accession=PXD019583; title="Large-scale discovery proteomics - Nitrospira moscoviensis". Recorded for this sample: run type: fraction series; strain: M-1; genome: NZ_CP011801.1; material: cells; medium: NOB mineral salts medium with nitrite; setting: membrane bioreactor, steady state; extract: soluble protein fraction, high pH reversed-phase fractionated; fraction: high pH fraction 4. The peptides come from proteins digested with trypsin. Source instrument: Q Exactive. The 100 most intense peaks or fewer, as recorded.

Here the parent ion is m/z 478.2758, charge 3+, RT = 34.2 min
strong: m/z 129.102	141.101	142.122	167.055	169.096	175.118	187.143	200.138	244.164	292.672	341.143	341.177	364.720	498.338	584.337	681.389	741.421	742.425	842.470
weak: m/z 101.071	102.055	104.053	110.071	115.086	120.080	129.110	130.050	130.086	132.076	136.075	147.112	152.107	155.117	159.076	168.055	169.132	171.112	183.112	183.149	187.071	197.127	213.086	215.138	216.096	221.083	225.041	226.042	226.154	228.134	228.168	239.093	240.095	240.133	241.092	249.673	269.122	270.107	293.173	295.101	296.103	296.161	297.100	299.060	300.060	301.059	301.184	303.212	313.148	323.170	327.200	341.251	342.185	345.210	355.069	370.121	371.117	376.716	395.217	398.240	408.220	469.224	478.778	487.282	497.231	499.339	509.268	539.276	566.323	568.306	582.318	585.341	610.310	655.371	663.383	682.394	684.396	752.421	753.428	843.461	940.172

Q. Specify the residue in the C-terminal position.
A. K = lysine.

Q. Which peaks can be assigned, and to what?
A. y1 +K = 147.112, y2 +P = 244.164, y3 +T = 345.210, y5 +AA = 487.282, y6 +P = 584.337, y6(2+) = 292.672, y7 +A = 655.371, y8 +P = 752.421, y8(2+) = 376.716, b2 +VK = 228.168, b3 +I = 341.251, b7 = 681.389, y1-H2O = 129.102, y1-NH3 = 130.086, y2-H2O = 226.154, y3-H2O = 327.200, y4-H2O = 398.240, y6-H2O = 566.323, b7-H2O = 663.383, internal-APA = 240.133, internal-PDG = 270.107, internal-PDGA = 341.143, internal-PAAT = 341.177, internal-PAPAA = 408.220, internal-PAPAAT = 509.268, y6(2+) 13C = 293.173, y6 13C = 585.341, b7 13C = 682.394, y8 13C = 753.428

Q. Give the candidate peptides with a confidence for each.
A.
#1 VKIPDGAPAPAATPK: 0.99
Further peaks fit a co-eluting peptide: LTGGEPLLR [z=2] - y1 = 175.118, b2 = 215.138, y4 = 498.338, y6 = 684.396, y7 = 741.421, y8 = 842.470